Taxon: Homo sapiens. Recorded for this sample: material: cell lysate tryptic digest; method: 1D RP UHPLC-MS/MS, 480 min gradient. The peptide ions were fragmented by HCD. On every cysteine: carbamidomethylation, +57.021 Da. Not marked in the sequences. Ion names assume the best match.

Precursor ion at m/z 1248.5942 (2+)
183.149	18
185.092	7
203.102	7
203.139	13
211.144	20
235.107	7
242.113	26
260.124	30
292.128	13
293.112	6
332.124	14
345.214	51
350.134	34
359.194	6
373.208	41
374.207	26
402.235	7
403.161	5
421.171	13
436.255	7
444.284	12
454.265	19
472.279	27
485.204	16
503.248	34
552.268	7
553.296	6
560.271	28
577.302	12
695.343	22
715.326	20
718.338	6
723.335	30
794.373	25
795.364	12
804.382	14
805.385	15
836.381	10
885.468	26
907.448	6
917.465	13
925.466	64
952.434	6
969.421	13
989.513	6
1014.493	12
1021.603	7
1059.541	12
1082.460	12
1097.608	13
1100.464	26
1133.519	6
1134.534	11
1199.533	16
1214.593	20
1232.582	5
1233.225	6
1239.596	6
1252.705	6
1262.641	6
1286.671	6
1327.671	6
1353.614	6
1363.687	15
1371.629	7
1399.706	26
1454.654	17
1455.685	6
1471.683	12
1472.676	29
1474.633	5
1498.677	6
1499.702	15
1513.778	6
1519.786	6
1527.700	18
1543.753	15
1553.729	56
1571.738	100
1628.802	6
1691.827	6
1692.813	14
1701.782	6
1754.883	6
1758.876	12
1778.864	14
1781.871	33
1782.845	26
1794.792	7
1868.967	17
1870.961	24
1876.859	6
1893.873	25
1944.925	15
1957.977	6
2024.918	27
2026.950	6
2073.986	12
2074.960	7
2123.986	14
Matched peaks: y(2) (203.139) | y(5) (552.268) | y(6) (715.326) | y(8) (925.466) | y(11) (1262.641) | y(12) (1363.687) | y(14) (1519.786) | y(16) (1691.827) | y(17) (1778.864) | y(18) (1893.873) | y(19) (2024.918) | y(20) (2123.986) | b(2) (203.102) | b(3) (260.124) | b(4) (373.208) | b(5) (472.279) | b(7) (718.338) | b(8) (805.385) | b(12) (1133.519) | b(14) (1371.629) | b(15) (1472.676) | b(16) (1571.738) | b(18) (1781.871) | b(19) (1944.925) | b(20) (2073.986) | y(8)-H2O (907.448) | b(2)-H2O (185.092) | b(3)-H2O (242.113) | b(5)-H2O (454.265) | b(14)-H2O (1353.614) | b(15)-H2O (1454.654) | b(16)-H2O (1553.729) | a(4) (345.214) | a(5) (444.284) | precursor-H2O++ (1239.596) | internal PI-CO (183.149) | internal PI (211.144) | internal YA (235.107) | internal GYA (292.128) | internal YE (293.112) | internal YEG-H2O (332.124) | internal YEG (350.134) | internal PIY (374.207) | internal EGYA (421.171) | internal PIYE (503.248) | internal PIYEG (560.271) | internal PIYEGY (723.335)
Proposed sequence: TTGIVMDSGDGVTHTVPIYEGYAL
Estimated confidence: confident, 99%
Other contenders: none in contention
Theoretical neutral mass: 2495.1890 Da | Error: -6.1 ppm | Matched intensity: 62% | Backbone bonds with an ion: 17 of 23 | Observed mass: 2495.174 Da